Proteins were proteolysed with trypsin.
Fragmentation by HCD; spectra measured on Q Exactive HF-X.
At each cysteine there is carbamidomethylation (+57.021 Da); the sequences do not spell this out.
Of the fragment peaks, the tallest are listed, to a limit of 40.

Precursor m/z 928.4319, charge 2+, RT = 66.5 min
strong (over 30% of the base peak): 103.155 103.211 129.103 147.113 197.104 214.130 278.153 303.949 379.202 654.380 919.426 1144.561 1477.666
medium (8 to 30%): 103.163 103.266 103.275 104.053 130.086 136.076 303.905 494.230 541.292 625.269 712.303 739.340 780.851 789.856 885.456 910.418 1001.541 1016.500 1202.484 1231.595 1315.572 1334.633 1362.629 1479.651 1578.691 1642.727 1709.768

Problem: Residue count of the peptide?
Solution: The peptide is 17 residues long.

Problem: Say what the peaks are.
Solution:
m/z 147.113: y1 +K
m/z 278.153: y2 +M
m/z 379.202: y3 +T
m/z 494.230: y4 +D
m/z 625.269: y5 +M
m/z 712.303: y6 +S
m/z 1202.484: y11
m/z 1315.572: y12 +I
m/z 1642.727: y15 +PMV
m/z 214.130: b2 +GR
m/z 541.292: b5 +PMV
m/z 654.380: b6 +I
m/z 885.456: b9 +SSG
m/z 1016.500: b10 +M
m/z 1144.561: b11 +Q
m/z 1231.595: b12 +S
m/z 1362.629: b13 +M
m/z 1477.666: b14 +D
m/z 739.340: b14^2
m/z 1578.691: b15 +T
m/z 789.856: b15^2
m/z 1709.768: b16 +M
m/z 129.103: y1-H2O
m/z 130.086: y1-NH3
m/z 197.104: b2-NH3
m/z 780.851: b15-H2O^2
m/z 1334.633: a13
m/z 919.426: p-H2O^2
m/z 104.053: immonium M

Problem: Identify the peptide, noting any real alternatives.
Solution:
1. GRPMVISSGMQSMDTMK - 0.99